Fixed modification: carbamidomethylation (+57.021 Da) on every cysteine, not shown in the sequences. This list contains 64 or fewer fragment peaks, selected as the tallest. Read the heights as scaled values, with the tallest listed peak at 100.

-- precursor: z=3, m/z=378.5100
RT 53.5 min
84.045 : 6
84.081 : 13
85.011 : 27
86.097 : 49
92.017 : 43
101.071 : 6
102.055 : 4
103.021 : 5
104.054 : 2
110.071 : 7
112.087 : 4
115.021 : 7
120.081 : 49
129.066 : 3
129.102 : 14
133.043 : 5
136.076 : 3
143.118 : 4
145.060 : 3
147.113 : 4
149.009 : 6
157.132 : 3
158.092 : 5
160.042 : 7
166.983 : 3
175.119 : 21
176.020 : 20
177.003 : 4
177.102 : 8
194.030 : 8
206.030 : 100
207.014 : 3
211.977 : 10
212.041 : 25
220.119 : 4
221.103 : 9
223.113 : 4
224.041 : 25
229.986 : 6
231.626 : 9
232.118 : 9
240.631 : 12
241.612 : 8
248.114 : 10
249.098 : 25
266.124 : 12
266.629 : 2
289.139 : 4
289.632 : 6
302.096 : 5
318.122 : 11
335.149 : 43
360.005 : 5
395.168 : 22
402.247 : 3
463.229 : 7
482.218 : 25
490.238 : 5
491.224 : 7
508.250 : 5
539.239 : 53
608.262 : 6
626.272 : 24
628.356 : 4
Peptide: QHEISGFCR
Reliability: confident
Other candidates: -
Molecular formula: C47H72N16O15S
Monoisotopic mass: 1132.5084 Da
Error: -0.2 ppm
Explained intensity: 50%
Bonds covered: 7 of 8
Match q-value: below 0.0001
From protein: Pyochelin synthase PchD (pchD, Q9HWG3)
Species: Pseudomonas aeruginosa
Measured neutral mass: 1132.508 Da
Fragment matches: {"539.239": "y4", "86.097": "immonium L/I", "120.081": "immonium F", "335.149": "y2", "482.218": "y3", "249.098": "b2-NH3", "626.272": "y5", "395.168": "b3", "175.119": "y1", "266.124": "b2", "318.122": "y2-NH3", "248.114": "b2-H2O", "241.612": "y3 2+", "110.071": "immonium H", "491.224": "b4-NH3", "289.632": "b5-NH3 2+", "608.262": "y5-H2O", "84.045": "immonium E-H2O", "101.071": "a1", "158.092": "y1-NH3", "133.043": "immonium C(cam)", "490.238": "b4-H2O", "508.250": "b4", "289.139": "b5-H2O 2+", "102.055": "immonium E", "112.087": "immonium R-NH3", "145.060": "internal-SG"}

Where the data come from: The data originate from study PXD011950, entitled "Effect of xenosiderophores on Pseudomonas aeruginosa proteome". The sample was obtained from Pseudomonas aeruginosa PAO1. Recorded for this sample: strain: PAO1; material: cell lysate; medium: iron-starvation medium. Protein digestion was performed with trypsin. Acquisition was done on Q Exactive.